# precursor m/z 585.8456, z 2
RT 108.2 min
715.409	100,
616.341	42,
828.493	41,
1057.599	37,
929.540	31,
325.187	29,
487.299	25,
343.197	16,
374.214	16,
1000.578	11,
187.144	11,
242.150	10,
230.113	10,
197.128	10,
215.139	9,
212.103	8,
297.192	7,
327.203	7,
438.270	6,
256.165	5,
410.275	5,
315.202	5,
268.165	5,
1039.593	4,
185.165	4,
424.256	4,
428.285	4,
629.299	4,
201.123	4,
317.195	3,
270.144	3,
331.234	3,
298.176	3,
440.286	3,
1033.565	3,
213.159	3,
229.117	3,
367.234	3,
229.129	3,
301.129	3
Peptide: IGATIVELGAAR 99%
Mods: none
Precursor mass error: -0.1 ppm
Matched intensity: 88%
Protein match: Alpha-1,4-glucan:maltose-1-phosphate maltosyltransferase (glgE, Q8KAR6)
Protein positions: 134-145
Observed mass: 1169.677 Da
Stretches of unproven order: A10-R12
Peak annotations:
317.195: y3+ +AAR
374.214: y4+ +G
487.299: y5+ +L
616.341: y6+ +E
715.409: y7+ +V
828.493: y8+ +I
929.540: y9+ +T
1000.578: y10+ +A
1057.599: y11+ +G
242.150: b3+ +IGA
343.197: b4+ +T
229.129: y2-NH3+
1039.593: y11-H2O+
325.187: b4-H2O+
438.270: b5-H2O+
315.202: a4+
185.165: IV-CO internal
187.144: TI-CO internal
197.128: TI-H2O internal
201.123: VE-CO internal
212.103: GAT-H2O internal
213.159: IV internal
215.139: TI internal
229.117: VE internal
230.113: GAT internal

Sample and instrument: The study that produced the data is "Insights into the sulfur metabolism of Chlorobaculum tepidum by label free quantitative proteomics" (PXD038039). Organism(s): Chlorobaculum tepidum TLS. Experimental condition: material: whole cell lysate; time: 20 hours post incubation. Cleaved with trypsin. Fragmentation = HCD.